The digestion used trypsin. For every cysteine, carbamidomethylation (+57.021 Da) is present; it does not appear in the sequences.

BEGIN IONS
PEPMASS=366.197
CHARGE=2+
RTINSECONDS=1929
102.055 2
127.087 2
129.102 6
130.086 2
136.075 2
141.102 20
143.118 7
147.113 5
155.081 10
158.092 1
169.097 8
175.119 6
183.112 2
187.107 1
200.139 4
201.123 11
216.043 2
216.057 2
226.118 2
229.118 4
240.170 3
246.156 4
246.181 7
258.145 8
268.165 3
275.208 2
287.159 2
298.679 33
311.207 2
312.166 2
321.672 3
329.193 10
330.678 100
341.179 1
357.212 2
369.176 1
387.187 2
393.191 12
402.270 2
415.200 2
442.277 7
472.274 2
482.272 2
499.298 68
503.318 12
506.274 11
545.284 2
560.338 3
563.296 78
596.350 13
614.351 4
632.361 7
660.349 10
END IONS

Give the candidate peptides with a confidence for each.
APGIM[Oxidation]AR
Match probability: 0.99

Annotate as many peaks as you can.
internal PG-CO = 127.087; a(2)+ = 141.102; internal PG = 155.081; y(1)-NH3+ = 158.092; b(2)+ = 169.097; y(1)+ = 175.119; b(3)+ = 226.118; y(2)+ = 246.156; internal PGI = 268.165; y(6)-CH4SO++ = 298.679; y(3)-CH4SO+ = 329.193; y(6)++ = 330.678; y(3)+ = 393.191; internal PGIM[Oxidation] = 415.200; y(4)-CH4SO+ = 442.277; y(5)-CH4SO+ = 499.298; y(4)+ = 506.274; y(5)+ = 563.296; y(6)-CH4SO+ = 596.350; y(6)+ = 660.349

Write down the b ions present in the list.
b2 and b3.

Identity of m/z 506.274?
Ion: y(4)+. m/z: 506.274. Corresponds to the last 4 residues (IMAR), charge 1+.

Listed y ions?
y1, y2, y3, y4, y5 and y6.

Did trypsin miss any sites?
No site was missed.